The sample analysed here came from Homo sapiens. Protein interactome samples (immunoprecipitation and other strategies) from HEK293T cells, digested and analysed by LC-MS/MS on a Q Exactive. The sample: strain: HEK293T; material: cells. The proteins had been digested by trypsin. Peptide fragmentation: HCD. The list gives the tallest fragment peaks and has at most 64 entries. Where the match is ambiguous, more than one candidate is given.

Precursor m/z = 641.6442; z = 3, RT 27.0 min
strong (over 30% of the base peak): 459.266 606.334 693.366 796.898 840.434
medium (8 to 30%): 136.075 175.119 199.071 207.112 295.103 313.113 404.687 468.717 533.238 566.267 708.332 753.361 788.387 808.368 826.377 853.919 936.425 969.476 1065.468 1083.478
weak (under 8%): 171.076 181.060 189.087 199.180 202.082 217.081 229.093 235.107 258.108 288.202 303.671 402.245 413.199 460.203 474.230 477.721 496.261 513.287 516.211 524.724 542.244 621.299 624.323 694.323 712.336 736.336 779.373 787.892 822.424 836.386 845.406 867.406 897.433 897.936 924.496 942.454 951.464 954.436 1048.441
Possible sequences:
1. ESNPRQNQEFSFGNLR	firm, 99%
Mods: none | Molecular formula: C81H123N27O28 | Calculated monoisotopic mass: 1921.9031 Da | Mass error: +4.0 ppm | Intensity explained: 84% | Protein: CWF19-like protein 2 (CWF19L2, Q2TBE0) | Organism: Homo sapiens | Precursor neutral mass: 1921.911 Da | Order taken from the database: P4-Q6
Labelled peaks: 175.119 (y1), 288.202 (y2), 402.245 (y3), 459.266 (y4), 606.334 (y5), 303.671 (y5++), 693.366 (y6), 840.434 (y7), 969.476 (y8), 796.898 (y13++), 853.919 (y14++), 897.433 (y15++), 217.081 (b2), 712.336 (b6), 826.377 (b7), 954.436 (b8), 477.721 (b8++), 1083.478 (b9), 542.244 (b9++), 822.424 (y7-H2O), 951.464 (y8-H2O), 787.892 (y13-H2O++), 788.387 (y13-NH3++), 845.406 (y14-NH3++), 199.071 (b2-H2O), 313.113 (b3-H2O), 566.267 (b5-H2O), 694.323 (b6-H2O), 808.368 (b7-H2O), 404.687 (b7-H2O++), 936.425 (b8-H2O), 468.717 (b8-H2O++), 1065.468 (b9-H2O), 533.238 (b9-H2O++), 189.087 (a2), 202.082 (int. SN), 207.112 (int. FS-CO), 235.107 (int. FS), 258.108 (int. QE), 496.261 (int. NPRQ), 624.323 (int. PRQNQ), 753.361 (int. PRQNQE), 897.936 (y15++ iso1)